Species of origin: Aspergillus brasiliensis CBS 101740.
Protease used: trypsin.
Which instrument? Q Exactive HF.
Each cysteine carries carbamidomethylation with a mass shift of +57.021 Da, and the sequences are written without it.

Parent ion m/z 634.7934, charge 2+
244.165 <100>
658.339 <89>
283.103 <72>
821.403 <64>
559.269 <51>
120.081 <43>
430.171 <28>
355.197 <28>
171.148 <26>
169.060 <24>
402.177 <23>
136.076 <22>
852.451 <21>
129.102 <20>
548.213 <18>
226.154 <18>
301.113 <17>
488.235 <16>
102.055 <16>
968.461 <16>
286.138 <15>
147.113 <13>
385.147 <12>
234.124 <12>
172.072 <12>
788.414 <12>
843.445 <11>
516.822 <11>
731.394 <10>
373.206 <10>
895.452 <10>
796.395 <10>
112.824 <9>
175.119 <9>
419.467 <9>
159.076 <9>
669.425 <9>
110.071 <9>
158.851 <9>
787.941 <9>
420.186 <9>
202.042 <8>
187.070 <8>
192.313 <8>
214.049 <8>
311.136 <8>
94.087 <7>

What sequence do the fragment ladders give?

Precursor record: m/z 634.7934 | charge 2+ | neutral mass 1267.572 Da.

y series, C-terminal residue first, counted from water plus a proton (19.018):
y1 147.113: +128.095 = K
y2 244.165: +97.052 = P
y3 373.206: +129.041 = E
y4 488.235: +115.029 = D
y5 559.269: +71.034 = A
y6 658.339: +99.070 = V
y7 821.403: +163.064 = Y
y8 968.461: +147.058 = F
Subtracting the last y ion from MH+: 300.12 = perhaps H + Y, or N + W (order unknown)

b series, reading in from the N-terminus, initial value a proton (1.007):
b ion 187.070: +186.063 = perhaps W, or A + D, or E + G (order unknown)
b ion 301.113: +114.043 = N

Result: <gap 186.063>NFYVADEPK, incomplete where a mass is shown.

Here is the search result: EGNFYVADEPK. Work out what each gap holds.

186.063 Da is EG, whose residues add up to 186.064.
Its calculated mass is 1267.572 Da, and the precursor gives 1267.572.

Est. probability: 0.99
Fragment matches: 244.165 [y2] | 658.339 [y6] | 283.103 [b3-H2O] | 821.403 [y7] | 559.269 [y5] | 120.081 [Imm-F] | 430.171 [b4-H2O] | 355.197 [y3-H2O] | 169.060 [b2-H2O] | 136.076 [Imm-Y] | 129.102 [y1-H2O] | 226.154 [y2-H2O] | 301.113 [b3] | 488.235 [y4] | 102.055 [a1] | 968.461 [y8] | 286.138 [VAD internal] | 147.113 [y1] | 172.072 [GN internal] | 373.206 [y3] | 159.076 [a2] | 187.070 [b2] | 311.136 [FY internal]